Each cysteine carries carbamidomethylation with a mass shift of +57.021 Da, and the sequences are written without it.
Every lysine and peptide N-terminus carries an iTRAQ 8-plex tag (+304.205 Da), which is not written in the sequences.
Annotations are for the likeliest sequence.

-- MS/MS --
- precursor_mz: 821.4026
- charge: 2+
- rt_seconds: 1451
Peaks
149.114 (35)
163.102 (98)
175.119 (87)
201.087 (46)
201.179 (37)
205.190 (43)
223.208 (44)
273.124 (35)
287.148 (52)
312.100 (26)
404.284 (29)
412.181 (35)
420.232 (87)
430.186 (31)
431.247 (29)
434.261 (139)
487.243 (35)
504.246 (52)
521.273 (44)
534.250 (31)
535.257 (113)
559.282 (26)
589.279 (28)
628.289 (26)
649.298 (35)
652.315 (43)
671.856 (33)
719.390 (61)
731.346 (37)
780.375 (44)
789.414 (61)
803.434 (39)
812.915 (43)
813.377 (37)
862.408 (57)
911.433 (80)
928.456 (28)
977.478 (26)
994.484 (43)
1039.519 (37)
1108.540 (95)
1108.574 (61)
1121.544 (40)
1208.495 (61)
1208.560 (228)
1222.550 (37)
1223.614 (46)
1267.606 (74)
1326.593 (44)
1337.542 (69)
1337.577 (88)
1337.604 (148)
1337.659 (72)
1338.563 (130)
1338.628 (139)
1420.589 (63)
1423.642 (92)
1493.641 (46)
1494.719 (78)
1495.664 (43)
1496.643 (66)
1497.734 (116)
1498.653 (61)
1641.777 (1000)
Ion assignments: y10 = 1208.56; b1 = 434.26; b9 = 1338.63; y1 = 175.12; b5 = 911.43; b8 = 1267.61; y7 = 862.41; y4 = 504.25; b4 = 780.38; b3 = 652.32; b7-NH3 = 1121.54
Proposed sequence: ESMQMQVEAER - almost certain
Mods: only the fixed ones
Formula: C59[13C]7H112N19[15N]O24S2
Error: +6.2 ppm
Bond coverage: 8 of 10
Organism: Felis catus
Neutral mass: 1640.791 Da
Order not shown by the fragments: S2-M3, Q6-V7

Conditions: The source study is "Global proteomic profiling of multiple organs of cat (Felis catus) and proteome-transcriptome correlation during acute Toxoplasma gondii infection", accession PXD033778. The sample comes from Felis catus. Sample conditions: time: 7 days post-infection. Digestion was done with trypsin. Instrument: TripleTOF 5600.